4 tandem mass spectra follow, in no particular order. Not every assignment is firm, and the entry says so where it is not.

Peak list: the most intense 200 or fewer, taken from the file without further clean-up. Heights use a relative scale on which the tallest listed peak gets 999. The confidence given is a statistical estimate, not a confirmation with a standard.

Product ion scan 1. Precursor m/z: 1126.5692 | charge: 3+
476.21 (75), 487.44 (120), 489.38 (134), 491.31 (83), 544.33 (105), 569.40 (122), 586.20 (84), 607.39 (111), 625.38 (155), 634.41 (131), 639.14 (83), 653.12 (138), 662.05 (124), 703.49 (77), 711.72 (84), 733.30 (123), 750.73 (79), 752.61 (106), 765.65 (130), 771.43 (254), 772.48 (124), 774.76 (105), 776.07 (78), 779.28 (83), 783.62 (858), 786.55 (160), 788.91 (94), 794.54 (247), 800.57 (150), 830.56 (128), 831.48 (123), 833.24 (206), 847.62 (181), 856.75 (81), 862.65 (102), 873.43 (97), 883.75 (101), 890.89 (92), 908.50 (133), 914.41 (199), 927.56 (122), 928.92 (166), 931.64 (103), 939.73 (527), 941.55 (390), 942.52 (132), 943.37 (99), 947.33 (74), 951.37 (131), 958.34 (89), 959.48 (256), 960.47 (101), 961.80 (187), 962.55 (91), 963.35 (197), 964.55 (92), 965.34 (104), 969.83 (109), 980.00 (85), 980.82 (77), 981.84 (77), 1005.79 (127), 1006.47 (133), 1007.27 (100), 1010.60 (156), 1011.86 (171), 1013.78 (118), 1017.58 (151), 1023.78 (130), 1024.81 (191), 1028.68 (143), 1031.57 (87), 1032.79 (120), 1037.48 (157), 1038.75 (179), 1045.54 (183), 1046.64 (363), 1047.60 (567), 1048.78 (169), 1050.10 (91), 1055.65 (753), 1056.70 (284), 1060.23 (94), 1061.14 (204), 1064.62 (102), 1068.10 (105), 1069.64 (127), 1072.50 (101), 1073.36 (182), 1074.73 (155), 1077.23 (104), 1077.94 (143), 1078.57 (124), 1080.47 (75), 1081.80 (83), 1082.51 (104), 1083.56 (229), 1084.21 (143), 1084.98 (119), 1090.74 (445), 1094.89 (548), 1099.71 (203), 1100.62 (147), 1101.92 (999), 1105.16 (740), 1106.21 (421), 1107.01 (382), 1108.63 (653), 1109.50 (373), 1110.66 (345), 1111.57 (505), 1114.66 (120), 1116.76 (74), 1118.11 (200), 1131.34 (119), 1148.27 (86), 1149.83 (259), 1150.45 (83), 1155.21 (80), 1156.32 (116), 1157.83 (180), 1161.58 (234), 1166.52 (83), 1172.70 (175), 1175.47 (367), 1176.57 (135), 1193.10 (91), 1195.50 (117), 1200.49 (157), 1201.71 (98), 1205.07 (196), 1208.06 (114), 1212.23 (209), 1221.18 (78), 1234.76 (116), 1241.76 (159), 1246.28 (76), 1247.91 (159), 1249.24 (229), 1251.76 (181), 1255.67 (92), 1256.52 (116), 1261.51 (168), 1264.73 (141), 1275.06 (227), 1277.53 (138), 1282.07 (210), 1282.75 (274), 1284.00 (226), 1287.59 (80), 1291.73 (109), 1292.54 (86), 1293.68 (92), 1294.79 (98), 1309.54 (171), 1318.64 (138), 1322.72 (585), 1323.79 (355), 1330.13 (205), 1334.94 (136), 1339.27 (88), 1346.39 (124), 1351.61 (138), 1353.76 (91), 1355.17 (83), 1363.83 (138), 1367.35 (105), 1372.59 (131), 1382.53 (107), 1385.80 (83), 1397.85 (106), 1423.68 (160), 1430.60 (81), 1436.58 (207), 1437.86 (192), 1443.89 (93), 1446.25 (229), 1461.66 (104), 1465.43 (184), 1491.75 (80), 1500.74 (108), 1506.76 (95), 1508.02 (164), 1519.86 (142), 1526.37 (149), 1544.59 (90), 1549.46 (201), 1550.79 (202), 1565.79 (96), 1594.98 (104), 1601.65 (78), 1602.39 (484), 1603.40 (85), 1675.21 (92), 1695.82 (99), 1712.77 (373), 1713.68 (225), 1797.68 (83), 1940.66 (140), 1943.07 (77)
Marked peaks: 634.41 = y5 | 771.43 = y6 +H | 959.48 = y8 +ST | 1046.64 = y9 +S | 1175.47 = y10 +E | 1436.58 = y12 +NF | 1712.77 = y14 +YL | 1161.58 = y20++ | 794.54 = b6 | 941.55 = b7 +F | 1055.65 = b8 +N | 1251.76 = b10 +PV | 1565.79 = b13 +ANE | 783.62 = b13++ | 1101.92 = b18++ | 1601.65 = b27++ | 1234.76 = b10-NH3 | 1322.72 = b11 or y11 | 772.48 = y6 13C | 942.52 = b7 13C | 960.47 = y8 13C | 1056.70 = b8 13C | 1176.57 = y10 13C | 1713.68 = y14 13C
Best match: [TMT6plex]-VTGPPIFNPVANEVYLNFESSTHC[Carbamidomethyl]LADR picked at isotope +1 80%; else [TMT6plex]-VTGPPIFN[Deamidated]PVANEVYLNFESSTHC[Carbamidomethyl]LADR 10%
Deamidation and a 13C precursor both add about 1 Da.
Species: Mus musculus; Precursor neutral mass: 3376.686 Da (M+1 peak)

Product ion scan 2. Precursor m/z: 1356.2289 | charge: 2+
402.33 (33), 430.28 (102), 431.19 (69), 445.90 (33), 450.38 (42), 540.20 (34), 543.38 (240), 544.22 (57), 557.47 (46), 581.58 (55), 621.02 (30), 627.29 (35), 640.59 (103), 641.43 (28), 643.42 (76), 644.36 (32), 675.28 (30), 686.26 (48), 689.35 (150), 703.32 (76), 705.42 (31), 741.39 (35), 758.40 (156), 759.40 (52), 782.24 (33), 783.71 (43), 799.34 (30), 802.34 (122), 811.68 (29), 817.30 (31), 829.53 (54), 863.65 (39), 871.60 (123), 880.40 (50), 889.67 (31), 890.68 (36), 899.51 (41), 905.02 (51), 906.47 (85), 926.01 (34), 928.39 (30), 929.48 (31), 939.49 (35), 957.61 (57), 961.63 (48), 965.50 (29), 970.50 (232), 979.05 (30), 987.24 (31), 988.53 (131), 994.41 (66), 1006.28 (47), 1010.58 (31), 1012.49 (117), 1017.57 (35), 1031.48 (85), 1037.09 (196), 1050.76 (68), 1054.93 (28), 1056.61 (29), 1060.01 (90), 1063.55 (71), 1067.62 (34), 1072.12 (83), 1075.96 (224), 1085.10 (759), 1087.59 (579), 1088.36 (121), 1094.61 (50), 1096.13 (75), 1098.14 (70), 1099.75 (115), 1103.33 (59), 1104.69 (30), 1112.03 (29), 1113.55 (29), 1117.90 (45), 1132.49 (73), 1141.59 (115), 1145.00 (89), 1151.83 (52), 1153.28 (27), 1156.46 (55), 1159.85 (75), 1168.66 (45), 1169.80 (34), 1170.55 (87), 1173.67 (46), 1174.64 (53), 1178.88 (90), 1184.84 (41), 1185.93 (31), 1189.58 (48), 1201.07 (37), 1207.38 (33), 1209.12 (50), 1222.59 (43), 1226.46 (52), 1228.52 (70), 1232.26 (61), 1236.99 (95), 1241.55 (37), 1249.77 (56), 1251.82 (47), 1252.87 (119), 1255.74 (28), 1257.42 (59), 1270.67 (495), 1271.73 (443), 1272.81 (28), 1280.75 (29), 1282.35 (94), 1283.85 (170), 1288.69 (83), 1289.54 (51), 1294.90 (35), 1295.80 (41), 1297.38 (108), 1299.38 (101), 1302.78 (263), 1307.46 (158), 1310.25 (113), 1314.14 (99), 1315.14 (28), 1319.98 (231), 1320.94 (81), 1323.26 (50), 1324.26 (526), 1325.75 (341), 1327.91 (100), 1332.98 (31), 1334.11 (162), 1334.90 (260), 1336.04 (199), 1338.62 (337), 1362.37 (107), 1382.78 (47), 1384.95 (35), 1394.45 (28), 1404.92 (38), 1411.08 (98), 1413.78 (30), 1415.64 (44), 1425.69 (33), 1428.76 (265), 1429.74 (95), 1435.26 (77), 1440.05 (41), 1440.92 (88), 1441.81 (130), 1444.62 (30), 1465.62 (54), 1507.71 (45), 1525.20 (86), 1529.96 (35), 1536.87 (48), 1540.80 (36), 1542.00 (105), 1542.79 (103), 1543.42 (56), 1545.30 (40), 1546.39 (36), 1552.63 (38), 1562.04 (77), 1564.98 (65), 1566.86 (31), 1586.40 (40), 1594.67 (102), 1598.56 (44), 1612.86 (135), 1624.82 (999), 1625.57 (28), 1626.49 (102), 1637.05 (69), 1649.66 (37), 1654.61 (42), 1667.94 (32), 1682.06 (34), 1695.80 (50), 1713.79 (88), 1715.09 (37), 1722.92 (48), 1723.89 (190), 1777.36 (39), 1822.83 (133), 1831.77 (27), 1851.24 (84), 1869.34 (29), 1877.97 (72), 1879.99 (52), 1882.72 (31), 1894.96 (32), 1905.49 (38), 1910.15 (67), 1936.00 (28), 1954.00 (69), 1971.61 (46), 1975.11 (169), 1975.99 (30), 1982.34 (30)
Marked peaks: 758.40 = y6 | 871.60 = y7 +I | 1173.67 = y11 | 1270.67 = y12 +P | 1428.76 = y14 +AS | 1612.86 = y16 +AI | 1713.79 = y17 +T | 430.28 = b2 +[TMT6plex]-AE | 543.38 = b3 +L | 1440.92 = b12 | 741.39 = y6-NH3 | 402.33 = a2 | 1325.75 = a11 | 1141.59 = a9 or y22++ | 759.40 = y6 13C | 1271.73 = y12 13C | 1429.74 = y14 13C
Best match: [TMT6plex]-AELPPPYTAIASPGTSGIPVINC[Carbamidomethyl]R picked at isotope +1 90%
Species: Mus musculus; Precursor neutral mass: 2710.443 Da (M+1 peak)

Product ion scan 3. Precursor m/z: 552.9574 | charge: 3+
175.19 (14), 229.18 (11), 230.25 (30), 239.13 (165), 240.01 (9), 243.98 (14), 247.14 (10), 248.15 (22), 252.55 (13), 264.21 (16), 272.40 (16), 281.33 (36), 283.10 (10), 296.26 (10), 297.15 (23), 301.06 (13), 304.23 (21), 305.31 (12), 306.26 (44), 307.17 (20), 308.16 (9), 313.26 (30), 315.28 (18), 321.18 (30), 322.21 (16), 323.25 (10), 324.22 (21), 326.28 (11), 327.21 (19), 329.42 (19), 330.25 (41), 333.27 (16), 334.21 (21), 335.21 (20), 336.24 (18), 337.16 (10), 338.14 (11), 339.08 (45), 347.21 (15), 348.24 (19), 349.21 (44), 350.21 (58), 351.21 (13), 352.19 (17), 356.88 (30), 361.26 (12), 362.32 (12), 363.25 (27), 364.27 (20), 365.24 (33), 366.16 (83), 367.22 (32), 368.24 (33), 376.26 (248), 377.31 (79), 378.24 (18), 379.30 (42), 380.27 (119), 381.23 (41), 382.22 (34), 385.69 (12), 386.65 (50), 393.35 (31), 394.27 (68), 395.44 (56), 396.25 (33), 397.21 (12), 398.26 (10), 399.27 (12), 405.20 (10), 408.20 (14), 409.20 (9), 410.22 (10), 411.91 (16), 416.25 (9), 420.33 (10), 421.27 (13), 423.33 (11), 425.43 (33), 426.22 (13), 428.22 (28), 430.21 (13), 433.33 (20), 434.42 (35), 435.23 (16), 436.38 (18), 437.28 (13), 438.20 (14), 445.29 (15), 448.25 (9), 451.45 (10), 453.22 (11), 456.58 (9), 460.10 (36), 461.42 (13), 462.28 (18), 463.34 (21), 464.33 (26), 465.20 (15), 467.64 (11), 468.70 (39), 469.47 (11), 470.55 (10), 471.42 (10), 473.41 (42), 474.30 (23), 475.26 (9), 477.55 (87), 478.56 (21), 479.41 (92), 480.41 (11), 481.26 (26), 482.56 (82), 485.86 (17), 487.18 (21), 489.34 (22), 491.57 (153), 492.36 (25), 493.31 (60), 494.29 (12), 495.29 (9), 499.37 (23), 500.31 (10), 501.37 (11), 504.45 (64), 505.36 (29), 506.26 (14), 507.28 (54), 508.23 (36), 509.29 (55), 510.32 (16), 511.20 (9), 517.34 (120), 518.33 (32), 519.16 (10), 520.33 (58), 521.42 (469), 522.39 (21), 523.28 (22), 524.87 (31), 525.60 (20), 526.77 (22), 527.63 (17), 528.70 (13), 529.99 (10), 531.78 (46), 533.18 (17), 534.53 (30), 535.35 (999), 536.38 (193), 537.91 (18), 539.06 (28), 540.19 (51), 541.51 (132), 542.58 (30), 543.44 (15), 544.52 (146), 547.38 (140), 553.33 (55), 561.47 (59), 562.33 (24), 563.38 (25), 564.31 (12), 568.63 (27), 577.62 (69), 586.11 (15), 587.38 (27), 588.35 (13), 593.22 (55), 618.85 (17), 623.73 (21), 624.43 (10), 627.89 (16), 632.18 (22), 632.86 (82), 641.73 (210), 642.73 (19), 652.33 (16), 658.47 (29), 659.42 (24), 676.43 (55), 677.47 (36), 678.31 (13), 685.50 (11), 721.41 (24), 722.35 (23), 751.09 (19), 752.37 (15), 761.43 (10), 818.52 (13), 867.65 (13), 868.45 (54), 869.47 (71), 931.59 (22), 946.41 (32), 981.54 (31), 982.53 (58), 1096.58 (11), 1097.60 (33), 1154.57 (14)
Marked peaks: 376.26 = y1 +K[TMT6plex] | 504.45 = y2 +Q | 561.47 = y3 +G | 676.43 = y4 +D | 464.33 = b3 +YHY | 563.38 = b4 +V | 721.41 = b6 +GT | 868.45 = b7 +F | 981.54 = b8 +L | 491.57 = b8++ | 641.73 = b11++ +DGQ | 544.52 = y3-NH3 | 482.56 = b8-H2O++ | 535.35 = a4 | 547.38 = p-H2O+++ | 377.31 = y1 13C | 505.36 = y2 13C | 562.33 = y3 13C | 564.31 = b4 13C
Best match: YHYVGTFLDGQK[TMT6plex] 99%
Precursor error: -0.4 ppm; Species: Mus musculus; Precursor neutral mass: 1655.850 Da

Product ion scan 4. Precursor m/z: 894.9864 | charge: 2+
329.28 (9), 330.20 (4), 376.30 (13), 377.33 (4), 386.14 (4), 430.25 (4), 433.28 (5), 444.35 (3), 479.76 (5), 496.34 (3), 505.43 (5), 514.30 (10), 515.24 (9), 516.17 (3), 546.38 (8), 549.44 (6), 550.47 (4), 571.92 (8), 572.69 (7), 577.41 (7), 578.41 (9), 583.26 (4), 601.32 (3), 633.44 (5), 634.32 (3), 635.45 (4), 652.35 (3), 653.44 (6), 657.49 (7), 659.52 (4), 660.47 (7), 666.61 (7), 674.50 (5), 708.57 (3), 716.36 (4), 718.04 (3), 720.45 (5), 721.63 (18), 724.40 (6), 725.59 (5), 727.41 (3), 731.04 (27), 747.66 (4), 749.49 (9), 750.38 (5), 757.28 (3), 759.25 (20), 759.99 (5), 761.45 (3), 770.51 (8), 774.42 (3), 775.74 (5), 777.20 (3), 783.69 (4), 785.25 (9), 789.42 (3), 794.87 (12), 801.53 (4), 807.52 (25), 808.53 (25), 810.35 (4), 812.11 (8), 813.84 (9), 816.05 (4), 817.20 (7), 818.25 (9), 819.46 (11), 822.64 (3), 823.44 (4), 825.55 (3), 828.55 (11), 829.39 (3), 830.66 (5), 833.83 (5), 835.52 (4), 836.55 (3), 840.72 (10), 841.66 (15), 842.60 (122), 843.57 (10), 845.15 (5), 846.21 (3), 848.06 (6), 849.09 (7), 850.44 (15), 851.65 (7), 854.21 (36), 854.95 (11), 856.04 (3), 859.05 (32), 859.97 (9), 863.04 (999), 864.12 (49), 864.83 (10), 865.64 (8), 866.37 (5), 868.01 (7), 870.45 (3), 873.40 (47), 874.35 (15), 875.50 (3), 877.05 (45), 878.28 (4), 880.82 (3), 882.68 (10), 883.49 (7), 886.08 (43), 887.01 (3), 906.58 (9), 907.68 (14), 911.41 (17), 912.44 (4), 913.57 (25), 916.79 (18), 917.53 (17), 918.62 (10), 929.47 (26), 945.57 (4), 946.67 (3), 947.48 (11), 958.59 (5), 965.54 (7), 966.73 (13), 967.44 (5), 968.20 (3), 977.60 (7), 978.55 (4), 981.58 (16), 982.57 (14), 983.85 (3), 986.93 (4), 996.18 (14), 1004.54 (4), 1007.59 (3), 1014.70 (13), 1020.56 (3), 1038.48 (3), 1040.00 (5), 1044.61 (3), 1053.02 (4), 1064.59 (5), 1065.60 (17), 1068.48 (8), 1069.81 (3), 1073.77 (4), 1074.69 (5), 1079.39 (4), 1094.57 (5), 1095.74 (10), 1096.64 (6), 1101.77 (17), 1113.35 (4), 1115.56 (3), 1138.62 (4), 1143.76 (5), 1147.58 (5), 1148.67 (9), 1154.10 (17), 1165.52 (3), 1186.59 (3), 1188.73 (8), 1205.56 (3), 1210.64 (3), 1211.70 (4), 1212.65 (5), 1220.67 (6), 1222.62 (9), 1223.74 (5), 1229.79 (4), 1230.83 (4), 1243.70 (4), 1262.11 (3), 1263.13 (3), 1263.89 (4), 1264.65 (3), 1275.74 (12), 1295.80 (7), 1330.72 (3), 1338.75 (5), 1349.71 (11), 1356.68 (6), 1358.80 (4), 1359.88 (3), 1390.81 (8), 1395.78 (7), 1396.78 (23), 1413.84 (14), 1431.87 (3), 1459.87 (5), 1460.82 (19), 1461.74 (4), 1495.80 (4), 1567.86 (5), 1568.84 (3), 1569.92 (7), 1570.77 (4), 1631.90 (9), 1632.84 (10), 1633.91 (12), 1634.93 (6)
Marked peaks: 808.53 = y5 | 731.04 = y11++ | 1396.78 = b11-NH3 | 886.08 = p-H2O++
Best match: [TMT6plex]-VTFM[Oxidation]SAVSSQ[Deamidated]EK[TMT6plex] 20%; else [TMT6plex]-VTFM[Oxidation]SAVSSQEK[TMT6plex] picked at isotope +1 15%; else something unlisted 65%
Deamidation and a 13C precursor both add about 1 Da.
Precursor neutral mass: 1787.958 Da

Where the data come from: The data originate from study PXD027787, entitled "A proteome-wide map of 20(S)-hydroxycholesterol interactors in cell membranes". Source organism: Mus musculus. Experimental condition: strain: NIH3T3; material: cell lysate; extract: biotinylated 20(S)-hydroxycholesterol probe pulldown; method: TMT6plex labelling, real-time search. The peptides come from proteins digested with trypsin. Fragmentation type: CID. The fragment scans are low resolution (about ±0.5 m/z).